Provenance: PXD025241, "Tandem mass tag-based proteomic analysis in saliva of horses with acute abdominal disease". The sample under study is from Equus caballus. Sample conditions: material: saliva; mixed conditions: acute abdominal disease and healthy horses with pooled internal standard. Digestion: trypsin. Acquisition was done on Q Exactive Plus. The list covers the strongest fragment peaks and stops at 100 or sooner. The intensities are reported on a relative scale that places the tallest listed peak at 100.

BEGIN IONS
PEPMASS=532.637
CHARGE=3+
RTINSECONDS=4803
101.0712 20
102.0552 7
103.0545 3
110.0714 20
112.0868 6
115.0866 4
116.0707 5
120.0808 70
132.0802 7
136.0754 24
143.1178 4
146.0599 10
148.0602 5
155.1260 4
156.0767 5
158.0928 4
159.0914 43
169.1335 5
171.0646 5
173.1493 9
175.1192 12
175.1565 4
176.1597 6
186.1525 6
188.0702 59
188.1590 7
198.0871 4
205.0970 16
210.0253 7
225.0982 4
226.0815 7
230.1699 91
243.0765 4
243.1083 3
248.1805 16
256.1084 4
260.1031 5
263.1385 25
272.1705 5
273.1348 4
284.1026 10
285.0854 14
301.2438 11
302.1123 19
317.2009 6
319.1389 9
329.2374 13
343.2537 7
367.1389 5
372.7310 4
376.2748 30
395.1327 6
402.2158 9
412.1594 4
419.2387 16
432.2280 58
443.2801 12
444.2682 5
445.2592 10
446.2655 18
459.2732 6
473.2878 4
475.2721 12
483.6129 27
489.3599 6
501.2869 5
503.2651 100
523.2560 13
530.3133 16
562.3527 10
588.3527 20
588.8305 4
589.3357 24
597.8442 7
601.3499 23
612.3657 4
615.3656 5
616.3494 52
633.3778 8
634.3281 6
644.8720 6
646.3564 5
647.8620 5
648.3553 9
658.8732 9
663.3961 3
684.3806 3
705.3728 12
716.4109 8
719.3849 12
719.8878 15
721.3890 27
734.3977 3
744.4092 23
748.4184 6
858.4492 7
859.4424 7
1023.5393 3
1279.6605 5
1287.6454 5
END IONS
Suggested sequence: [+229.1629]-GTAAAFANTWK[+229.1629] - 80%; else anything else - 20%
Observed mass: 1594.889 Da
What each peak is:
mz,ion
120.0808,imm. F
159.0914,imm. W
230.1699,cleaved tag
376.2748,y1
459.2732,b3
530.3133,b4
562.3527,y2
601.3499,b5
646.3564,y10-18^2
663.3961,y3
748.4184,b6